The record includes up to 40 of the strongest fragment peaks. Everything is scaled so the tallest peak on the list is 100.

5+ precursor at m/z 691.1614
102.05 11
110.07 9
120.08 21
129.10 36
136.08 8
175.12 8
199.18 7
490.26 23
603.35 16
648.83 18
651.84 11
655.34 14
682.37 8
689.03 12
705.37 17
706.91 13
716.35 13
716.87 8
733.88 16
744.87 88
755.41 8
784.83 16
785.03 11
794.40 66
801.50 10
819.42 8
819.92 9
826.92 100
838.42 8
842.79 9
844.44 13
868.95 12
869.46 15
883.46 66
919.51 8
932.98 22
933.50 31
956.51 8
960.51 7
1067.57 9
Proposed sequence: RPDELRDELTALGADLVVGEDDGDVVKNTLAR
Confidence: 90%
Mods: none
Precursor error: +3.3 ppm
Matched intensity: 53%
Cleavages seen: 9 of 31
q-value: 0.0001
Measured neutral mass: 3450.771 Da
Fragment ions:
| m/z | ion |
|---|---|
| 102.05 | immonium E |
| 175.12 | y1 |
| 648.83 | b11^2 |
| 651.84 | y12^2 |
| 705.37 | b12^2 |
| 733.88 | b13^2 |
| 744.87 | y14^2 |
| 794.40 | y15^2 |
| 826.92 | b15^2 |
| 883.46 | b16^2 |
| 932.98 | b17^2 |

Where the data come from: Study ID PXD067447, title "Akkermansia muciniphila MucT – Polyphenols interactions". The analysed material came from Akkermansia muciniphila ATCC BAA-835. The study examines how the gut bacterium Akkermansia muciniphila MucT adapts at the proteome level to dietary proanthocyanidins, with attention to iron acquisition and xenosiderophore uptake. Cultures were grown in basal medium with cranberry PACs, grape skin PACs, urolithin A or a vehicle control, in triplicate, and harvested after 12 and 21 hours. Conditions of this sample: strain: MucT (ATCC BAA-835); material: cells; medium: basal medium; treatment: vehicle control; time: 12 h. Proteolytic enzyme: trypsin. For these measurements the instrument was Orbitrap Exploris 480 and fragmentation was done by HCD.